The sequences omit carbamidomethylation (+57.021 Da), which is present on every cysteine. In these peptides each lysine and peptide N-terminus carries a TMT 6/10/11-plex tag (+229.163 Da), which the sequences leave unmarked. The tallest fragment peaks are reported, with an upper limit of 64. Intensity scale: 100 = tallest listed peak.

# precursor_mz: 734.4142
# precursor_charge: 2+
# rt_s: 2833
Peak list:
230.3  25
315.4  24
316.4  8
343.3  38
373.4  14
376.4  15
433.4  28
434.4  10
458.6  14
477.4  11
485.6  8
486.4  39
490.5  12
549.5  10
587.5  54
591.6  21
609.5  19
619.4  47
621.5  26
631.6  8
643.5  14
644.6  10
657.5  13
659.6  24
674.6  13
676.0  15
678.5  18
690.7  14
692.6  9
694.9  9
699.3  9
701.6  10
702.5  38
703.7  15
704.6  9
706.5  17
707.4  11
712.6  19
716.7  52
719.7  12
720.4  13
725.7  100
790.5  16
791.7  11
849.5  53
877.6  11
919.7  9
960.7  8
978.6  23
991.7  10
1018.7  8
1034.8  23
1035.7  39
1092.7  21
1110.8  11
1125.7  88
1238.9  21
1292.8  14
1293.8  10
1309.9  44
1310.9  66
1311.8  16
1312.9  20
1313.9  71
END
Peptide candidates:
1. IFEGNSNTK [high]
PTMs: only the fixed ones; Calculated mass: 1466.8135 Da; Precursor mass error: +0.2 ppm; Bonds covered: 7 of 8; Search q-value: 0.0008; Protein match: Coagulation factor V (F5, O88783); Protein's organism: Mus musculus
Assignments:
| m/z | ion |
|---|---|
| 376.4 | y1 |
| 477.4 | y2 |
| 678.5 | y4 |
| 849.5 | y6 |
| 978.6 | y7 |
| 1125.7 | y8 |
| 343.3 | b1 |
| 490.5 | b2 |
| 619.4 | b3 |
| 790.5 | b5 |
| 877.6 | b6 |
| 991.7 | b7 |
| 1092.7 | b8 |
| 960.7 | y7-H2O |
| 315.4 | a1 |
| 591.6 | y3 or a3 |
| 725.7 | precursor-H2O++ |

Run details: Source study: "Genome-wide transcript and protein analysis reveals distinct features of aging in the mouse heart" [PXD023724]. Species of origin: Mus musculus. Whole hearts lysed in SDS buffer, reduced/alkylated, methanol/chloroform precipitated, Lys-C/trypsin digested, TMT 10-plex labelled, basic reversed-phase fractionated into 24 fractions, LC-MS/MS on Orbitrap Fusion. Experimental condition: strain: Diversity Outbred; material: heart; mixed in run: 10 mice of ages 6, 12 and 18 months, both sexes. For digestion, trypsin was used. MS instrument: Orbitrap Fusion | fragmentation: CID. MS2 resolution: low (0.5 m/z tolerance).